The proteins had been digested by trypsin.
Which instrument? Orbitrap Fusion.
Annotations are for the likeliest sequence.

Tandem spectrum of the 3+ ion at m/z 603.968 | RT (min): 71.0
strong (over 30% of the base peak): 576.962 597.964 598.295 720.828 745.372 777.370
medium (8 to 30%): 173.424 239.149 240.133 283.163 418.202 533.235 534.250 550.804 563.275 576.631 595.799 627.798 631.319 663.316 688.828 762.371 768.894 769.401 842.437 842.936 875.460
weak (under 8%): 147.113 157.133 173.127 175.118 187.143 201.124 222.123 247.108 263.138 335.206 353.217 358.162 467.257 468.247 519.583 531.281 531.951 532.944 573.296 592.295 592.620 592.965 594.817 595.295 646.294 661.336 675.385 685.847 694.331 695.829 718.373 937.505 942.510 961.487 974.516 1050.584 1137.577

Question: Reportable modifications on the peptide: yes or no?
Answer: The answer is yes: oxidation on M10.

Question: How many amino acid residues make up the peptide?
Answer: Number of residues: 15.

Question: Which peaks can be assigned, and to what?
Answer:
- y1, 175.118
- b2-H2O, 239.149
- b2-NH3, 240.133
- y4++, 283.163
- b3-NH3, 353.217
- b4-H2O, 467.257
- b4-NH3, 468.247
- y9++, 563.275
- y10-CH4SO++, 595.799
- precursor-H2O+++, 597.964
- precursor-NH3+++, 598.295
- y10++, 627.798
- y11-CH4SO++, 631.319
- y11++, 663.316
- y12-CH4SO++, 688.828
- y12++, 720.828
- y13-CH4SO++, 745.372
- y13++, 777.370

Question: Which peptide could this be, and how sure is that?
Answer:
- QKIDAENALM[+15.9949]DAYRR (confidence 0.99)
Likely also present: KFTAQVYVLTKDEGGR/3 at m/z 604.66, with y4 418.202, b6 675.385, y7 762.371, y8 875.460, b8 937.505